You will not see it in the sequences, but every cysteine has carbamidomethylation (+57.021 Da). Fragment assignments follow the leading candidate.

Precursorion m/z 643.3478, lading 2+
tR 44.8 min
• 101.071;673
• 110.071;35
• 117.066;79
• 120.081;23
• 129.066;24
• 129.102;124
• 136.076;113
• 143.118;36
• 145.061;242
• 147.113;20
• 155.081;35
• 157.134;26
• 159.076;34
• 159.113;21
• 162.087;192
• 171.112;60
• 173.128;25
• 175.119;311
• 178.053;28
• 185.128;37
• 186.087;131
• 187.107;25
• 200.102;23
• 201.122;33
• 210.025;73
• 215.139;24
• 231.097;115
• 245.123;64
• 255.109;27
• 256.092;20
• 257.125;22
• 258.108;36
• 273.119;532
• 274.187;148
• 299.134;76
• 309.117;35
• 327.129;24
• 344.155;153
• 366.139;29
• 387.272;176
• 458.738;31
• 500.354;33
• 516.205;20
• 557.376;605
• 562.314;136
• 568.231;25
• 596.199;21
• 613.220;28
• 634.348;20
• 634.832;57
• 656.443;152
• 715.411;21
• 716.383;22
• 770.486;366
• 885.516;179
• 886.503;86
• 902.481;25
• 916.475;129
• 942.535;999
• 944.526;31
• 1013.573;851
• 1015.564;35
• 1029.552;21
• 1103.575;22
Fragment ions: 175.119 = y1 | 274.187 = y2 | 387.272 = y3 | 500.354 = y4 | 557.376 = y5 | 656.443 = y6 | 770.486 = y7 | 885.516 = y8 | 942.535 = y9 | 1013.573 = y10 | 145.061 = b2 | 273.119 = b3 | 344.155 = b4 | 516.205 = b6 | 562.314 = y11-H2O(2+) | 255.109 = b3-H2O | 256.092 = b3-NH3 | 327.129 = b4-NH3 | 613.220 = b7-NH3 | 117.066 = a2 | 245.123 = a3 | 634.832 = precursor-NH3(2+) | 129.066 = int(AG) | 143.118 = int(GL-CO) | 171.112 = int(GL) | 186.087 = int(GQ) | 200.102 = int(QA) | 257.125 = int(GQA) | 101.071 = imm Q
Peptide candidates:
1) SGQAGDNVGLLVR (confidence 0.99)
Intensity explained: 79%; Backbone bonds with an ion: 11 of 12; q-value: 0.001; Protein's organism: Amycolatopsis mediterranei; Peptide ends: one end was not made by the enzyme; Residues whose order the peaks leave open: S1-G2

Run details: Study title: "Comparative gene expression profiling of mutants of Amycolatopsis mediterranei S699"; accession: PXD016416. Sample species: Amycolatopsis mediterranei S699. The sample: material: cells. Peptides were produced with trypsin as the protease. Note that the instrument was Q Exactive.